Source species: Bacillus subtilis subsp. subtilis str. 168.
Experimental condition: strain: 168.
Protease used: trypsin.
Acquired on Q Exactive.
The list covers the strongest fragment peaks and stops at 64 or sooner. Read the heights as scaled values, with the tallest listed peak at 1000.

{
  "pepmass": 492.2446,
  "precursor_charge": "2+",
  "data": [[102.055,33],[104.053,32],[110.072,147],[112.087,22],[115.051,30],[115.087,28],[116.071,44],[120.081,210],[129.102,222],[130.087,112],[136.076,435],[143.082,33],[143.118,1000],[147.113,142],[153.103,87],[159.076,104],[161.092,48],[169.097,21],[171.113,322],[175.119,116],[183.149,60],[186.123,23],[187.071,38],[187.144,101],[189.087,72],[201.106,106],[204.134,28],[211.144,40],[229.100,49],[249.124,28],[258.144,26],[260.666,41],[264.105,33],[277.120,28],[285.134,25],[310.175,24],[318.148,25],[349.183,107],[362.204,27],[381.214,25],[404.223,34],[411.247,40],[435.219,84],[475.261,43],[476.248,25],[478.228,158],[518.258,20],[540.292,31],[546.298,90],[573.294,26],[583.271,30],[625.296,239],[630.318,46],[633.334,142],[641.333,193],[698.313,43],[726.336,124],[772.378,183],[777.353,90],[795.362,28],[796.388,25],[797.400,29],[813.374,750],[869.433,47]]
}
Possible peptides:
* AVSTFESSR, near certain
PTMs: none; Theoretical neutral mass: 982.4720 Da; Error: +2.7 ppm; Explained intensity: 51%; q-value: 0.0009; From protein: Regulatory protein RapC (rapC, P94415); Species: Bacillus subtilis; Neutral mass: 982.475 Da; Order taken from the database: A1-V2
Assigned peaks: 175.119 is y1; 349.183 is y3; 478.228 is y4; 625.296 is y5; 726.336 is y6; 813.374 is y7; 171.113 is b2; 258.144 is b3; 795.362 is y7-18; 153.103 is b2-18; 143.118 is a2; 161.092 is internal ST-28; 189.087 is internal ST; 249.124 is internal TF; 277.120 is internal FE; 102.055 is immonium E; 112.087 is immonium R-17; 120.081 is immonium F